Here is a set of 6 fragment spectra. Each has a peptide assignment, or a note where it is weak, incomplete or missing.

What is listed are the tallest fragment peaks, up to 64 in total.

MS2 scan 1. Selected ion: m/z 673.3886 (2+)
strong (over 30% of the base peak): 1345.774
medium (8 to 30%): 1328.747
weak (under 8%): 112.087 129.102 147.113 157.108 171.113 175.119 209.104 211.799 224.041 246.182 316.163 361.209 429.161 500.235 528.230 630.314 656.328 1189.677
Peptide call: RFAVVLAAGQGTR (0.60)
Labelled peaks: parent at 1345.774, y12 at 1189.677, y1 at 175.119, y1-H2O at 157.108, immonium R-NH3 at 112.087, y3-NH3 at 316.163

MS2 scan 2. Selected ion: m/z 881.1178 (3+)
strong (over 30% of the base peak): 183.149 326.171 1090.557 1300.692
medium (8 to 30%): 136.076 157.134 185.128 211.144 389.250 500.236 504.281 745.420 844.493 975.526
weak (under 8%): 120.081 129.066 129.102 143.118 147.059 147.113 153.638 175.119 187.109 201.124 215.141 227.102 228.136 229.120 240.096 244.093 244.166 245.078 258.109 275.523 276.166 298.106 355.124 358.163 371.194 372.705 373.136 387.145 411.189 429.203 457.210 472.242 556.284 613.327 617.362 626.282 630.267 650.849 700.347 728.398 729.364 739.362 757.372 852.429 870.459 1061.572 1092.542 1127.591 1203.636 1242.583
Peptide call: AIEDALSGIEQDVPIDMVQIDLTR (0.99)
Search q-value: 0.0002; Protein: tRNA modification GTPase MnmE (mnmE, P25811); Residues: 407-430
Labelled peaks: y11 at 1300.692, int PID at 326.171, y9 at 1090.557, int PI-CO at 183.149, y6 at 745.420, y7 at 844.493, a2 at 157.134, b2 at 185.128, y4 at 504.281, int PI at 211.144, y8 at 975.526, y3 at 389.250, b5 at 500.236, int EQD-H2O at 355.124, y11^2 at 650.849, y1 at 175.119, y5 at 617.362, int QD at 244.093, b4 at 429.203, int PIDM at 457.210, int EQD at 373.136, int LS at 201.124, y10 at 1203.636, b8 at 757.372, int EQ-H2O at 240.096, b9 at 870.459, b12 at 1242.583, int EQ at 258.109, a5 at 472.242, b6 at 613.327, y2 at 276.166, int ID at 229.120, int ED at 245.078, int VQ at 228.136, int IEQ at 371.194, y6-NH3 at 728.398, b8-H2O at 739.362, int IED at 358.163, b4-H2O at 411.189, b7 at 700.347

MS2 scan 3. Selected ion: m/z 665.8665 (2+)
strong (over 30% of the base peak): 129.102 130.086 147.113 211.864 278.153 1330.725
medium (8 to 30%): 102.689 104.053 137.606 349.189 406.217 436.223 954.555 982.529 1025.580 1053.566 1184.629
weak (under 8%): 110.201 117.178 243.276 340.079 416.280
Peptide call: RQLQAAGGISAMK (0.90)
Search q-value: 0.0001; Protein: Cell division protein FtsZ (ftsZ, P17865); Residues: 143-155
Labelled peaks: parent at 1330.725, y2 at 278.153, y1-H2O at 129.102, y1 at 147.113, y1-NH3 at 130.086, a11 at 1025.580, y4 at 436.223, b11 at 1053.566, b10 at 982.529, immonium M at 104.053, b12 at 1184.629, y3 at 349.189

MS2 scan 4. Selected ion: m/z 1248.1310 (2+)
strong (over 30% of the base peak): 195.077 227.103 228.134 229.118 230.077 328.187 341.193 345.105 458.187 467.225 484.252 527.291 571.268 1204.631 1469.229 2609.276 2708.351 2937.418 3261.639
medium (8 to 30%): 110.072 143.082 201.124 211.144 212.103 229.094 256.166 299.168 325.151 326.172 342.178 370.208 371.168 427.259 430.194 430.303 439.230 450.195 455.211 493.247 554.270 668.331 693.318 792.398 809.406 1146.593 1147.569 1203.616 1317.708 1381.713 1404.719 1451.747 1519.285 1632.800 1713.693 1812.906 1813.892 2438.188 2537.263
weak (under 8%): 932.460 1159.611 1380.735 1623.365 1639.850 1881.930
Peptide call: NDDIIISSGYTIGPFEVEDALVK (0.90)
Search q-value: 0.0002; Protein: Uncharacterized acyl--CoA ligase YtcI (ytcI, C0SPB0); Residues: 417-439
Labelled peaks: b4 at 458.187, b3 at 345.105, b5 at 571.268, b2 at 230.077, y11 at 1203.616, a4 at 430.194, y4 at 430.303, y10 at 1146.593

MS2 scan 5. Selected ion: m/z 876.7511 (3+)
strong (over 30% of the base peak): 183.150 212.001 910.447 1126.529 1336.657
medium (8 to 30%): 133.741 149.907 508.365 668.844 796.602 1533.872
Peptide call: LFAGC[+71.0371]GIVEDSEPISEYEETQIK (0.60)
Labelled peaks: y9 at 1126.529, y11 at 1336.657, y7 at 910.447, y11^2 at 668.844

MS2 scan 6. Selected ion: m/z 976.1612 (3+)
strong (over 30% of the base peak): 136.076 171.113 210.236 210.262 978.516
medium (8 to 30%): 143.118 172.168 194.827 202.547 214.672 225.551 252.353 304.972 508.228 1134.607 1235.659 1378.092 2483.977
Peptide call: VASPNYIGVRDPQYMTGVGLIQFAC[+71.0371]R (0.60)
Labelled peaks: y8 at 978.516, immonium Y at 136.076, b2 at 171.113, y10 at 1134.607, y11 at 1235.659, a2 at 143.118

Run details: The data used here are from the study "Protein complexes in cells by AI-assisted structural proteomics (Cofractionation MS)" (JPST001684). Sampled organism(s): Bacillus subtilis subsp. subtilis str. 168. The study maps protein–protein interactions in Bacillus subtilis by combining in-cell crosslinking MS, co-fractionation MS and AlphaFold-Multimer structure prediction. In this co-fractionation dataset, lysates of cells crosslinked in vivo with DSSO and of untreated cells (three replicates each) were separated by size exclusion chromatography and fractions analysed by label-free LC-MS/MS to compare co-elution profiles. Cleavage enzyme: trypsin. Which instrument? Q Exactive.